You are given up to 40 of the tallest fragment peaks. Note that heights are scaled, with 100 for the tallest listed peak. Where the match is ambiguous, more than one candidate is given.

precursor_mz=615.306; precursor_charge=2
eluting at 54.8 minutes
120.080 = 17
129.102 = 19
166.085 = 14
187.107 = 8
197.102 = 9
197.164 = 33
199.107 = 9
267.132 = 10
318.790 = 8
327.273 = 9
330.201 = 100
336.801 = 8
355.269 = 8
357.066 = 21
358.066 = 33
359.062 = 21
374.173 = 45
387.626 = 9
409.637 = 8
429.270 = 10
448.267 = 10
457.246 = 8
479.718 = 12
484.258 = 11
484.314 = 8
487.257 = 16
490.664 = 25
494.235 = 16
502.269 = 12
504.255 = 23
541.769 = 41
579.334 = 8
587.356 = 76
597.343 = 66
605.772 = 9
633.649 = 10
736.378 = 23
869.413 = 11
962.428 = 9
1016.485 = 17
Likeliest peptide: GRFFLDRDGF
Estimated probability: 80%
Could also be: GRFFIDRDGF (prob. 20%)
The sequence fits with Ile and with Leu.
Annotation (best match): imm(F) = 120.080, y1 = 166.085, b2-NH3 = 197.102, y4 = 494.235, b8(2+) = 504.255, b6 = 736.378, y7 = 869.413, y8 = 1016.485

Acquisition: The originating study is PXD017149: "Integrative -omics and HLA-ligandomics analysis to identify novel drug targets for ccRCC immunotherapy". Sample organism: Homo sapiens. Sample conditions: material: tumor tissue; clinical group: clear cell renal cell carcinoma; extract: HLA class I peptides (W6/32 immunoprecipitation). Digestion protocol: none (no protease). Note that the data were acquired on LTQ Orbitrap with HCD fragmentation.